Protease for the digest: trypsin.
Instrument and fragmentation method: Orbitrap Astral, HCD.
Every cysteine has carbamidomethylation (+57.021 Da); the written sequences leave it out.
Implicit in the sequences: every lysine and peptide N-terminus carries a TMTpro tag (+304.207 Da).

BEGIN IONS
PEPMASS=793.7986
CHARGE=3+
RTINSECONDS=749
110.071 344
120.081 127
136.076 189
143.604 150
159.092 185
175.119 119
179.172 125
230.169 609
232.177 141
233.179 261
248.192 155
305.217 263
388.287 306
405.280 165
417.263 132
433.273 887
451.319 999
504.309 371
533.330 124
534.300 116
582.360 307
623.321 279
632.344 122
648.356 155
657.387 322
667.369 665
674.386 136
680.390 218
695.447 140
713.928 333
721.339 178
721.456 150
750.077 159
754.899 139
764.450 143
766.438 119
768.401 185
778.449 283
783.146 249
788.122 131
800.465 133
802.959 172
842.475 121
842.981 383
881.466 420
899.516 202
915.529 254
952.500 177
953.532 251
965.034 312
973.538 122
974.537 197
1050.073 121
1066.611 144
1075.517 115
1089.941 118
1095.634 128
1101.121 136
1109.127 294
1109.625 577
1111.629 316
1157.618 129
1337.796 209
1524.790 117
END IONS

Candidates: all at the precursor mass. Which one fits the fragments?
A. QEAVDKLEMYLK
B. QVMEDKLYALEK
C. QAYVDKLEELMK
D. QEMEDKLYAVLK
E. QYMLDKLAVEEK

It's C: QAYVDKLEELMK.

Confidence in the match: 99%
Fragment annotation: 451.319 y1, 433.273 b1, 667.369 b3, 881.466 b5, 842.981 b9++, 504.309 b2, 713.928 b7++, 657.387 b6++, 965.034 b11++, 582.360 y2, 778.449 b8++, 953.532 y5, 899.516 b10++, 136.076 imm Y, 405.280 a1, 1066.611 y6, 695.447 y3, 788.122 prec-NH3+++, 766.438 b4